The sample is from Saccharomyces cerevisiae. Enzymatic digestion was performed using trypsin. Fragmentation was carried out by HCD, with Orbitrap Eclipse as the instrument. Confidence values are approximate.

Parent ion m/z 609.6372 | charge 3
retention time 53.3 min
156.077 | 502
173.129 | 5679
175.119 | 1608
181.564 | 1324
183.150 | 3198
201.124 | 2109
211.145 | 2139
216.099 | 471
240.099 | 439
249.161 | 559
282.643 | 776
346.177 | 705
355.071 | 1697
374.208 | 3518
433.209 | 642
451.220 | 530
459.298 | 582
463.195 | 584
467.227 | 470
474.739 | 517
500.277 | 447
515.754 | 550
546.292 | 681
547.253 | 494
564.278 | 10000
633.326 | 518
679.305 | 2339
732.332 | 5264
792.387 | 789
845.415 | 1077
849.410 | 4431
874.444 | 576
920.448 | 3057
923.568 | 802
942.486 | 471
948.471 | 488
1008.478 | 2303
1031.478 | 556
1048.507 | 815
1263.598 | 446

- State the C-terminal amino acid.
  R, that is, arginine.

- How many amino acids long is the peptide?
  It contains 16 residues.

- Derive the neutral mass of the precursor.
  1825.890 Da, from (m/z − 1.00728) × 3.

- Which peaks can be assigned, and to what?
  175.119	y1 +R
467.227	y3 +YE
564.278	y4 +P
282.643	y4²⁺
679.305	y5 +D
792.387	y6 +L
849.410	y7 +G
920.448	y8 +A
1048.507	y9 +Q
201.124	b2 +TV
451.220	b4 +YS
547.253	y4-NH3
1031.478	y9-NH3
515.754	y9-H2O²⁺
346.177	b3-H2O
433.209	b4-H2O
546.292	b5-H2O
633.326	b6-H2O
173.129	a2
216.099	internal SQ

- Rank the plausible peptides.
  TVYSLSQQAGLDPYER [0.99]

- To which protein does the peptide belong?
  Nucleoporin NUP84 (NUP84, P52891), residues 246 to 261.

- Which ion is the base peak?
  m/z 564.278 is labelled y4, which refers to the last 4 residues (PYER), charge 1+.

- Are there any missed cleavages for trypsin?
  None.

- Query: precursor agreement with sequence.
  Computed m/z 609.6355, giving +2.8 ppm error.